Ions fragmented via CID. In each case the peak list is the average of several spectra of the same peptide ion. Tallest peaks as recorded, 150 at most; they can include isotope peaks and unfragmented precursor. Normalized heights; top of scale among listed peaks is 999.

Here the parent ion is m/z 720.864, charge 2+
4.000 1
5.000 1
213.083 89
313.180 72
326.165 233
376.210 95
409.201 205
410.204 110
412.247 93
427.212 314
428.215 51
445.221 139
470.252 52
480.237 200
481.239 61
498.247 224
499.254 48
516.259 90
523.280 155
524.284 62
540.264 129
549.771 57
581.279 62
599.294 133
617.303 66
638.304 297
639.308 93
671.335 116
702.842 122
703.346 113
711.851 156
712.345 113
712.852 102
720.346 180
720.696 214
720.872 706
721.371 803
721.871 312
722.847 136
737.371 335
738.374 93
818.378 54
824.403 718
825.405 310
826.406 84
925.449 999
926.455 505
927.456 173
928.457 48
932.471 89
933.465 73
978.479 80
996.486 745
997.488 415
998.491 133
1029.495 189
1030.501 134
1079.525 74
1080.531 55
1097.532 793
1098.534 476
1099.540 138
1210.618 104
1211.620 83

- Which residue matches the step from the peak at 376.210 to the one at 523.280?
  The gap amounts to 147.070; the matching residue is phenylalanine (F) at residue mass 147.068.

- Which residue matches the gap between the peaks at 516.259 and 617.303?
  Spacing 101.044 -> threonine (T), residue mass 101.048.

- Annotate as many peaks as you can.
  b2-18 213.083
b3-18 326.165
y4 376.210
b4-18 427.212
b4-18 13C 428.215
b4 445.221
b5-18 498.247
b5-18 13C 499.254
b5 516.259
y5 523.280
y5 13C 524.284
y11-18^2+ 540.264
b6-18 599.294
b6 617.303
y6 638.304
y6 13C 639.308
p-18^2+ 711.851
p-18^2+ 13C 712.345
p-18^2+ 13C2 712.852
y7 737.371
y7 13C 738.374
y8 824.403
y8 13C 825.405
y8 13C2 826.406
y9 925.449
y9 13C 926.455
y9 13C2 927.456
y9 13C3 928.457
y10-18 978.479
y10 996.486
y10 13C 997.488
y10 13C2 998.491
y11-18 1079.525
y11-18 13C 1080.531
y11 1097.532
y11 13C 1098.534
y11 13C2 1099.540
y12 1210.618
y12 13C 1211.620

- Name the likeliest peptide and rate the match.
  ETITATSVDFTGAK
Probability correct: 99%
Competing matches: nothing close

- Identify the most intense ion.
  The peak at m/z 925.449 belongs to y9, i.e. the last 9 residues (TSVDFTGAK), charge 1+.

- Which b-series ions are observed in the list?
  b4, b5 and b6.

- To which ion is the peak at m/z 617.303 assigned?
  Ion: b6. m/z: 617.303. Corresponds to the first 6 residues (ETITAT), charge 1+.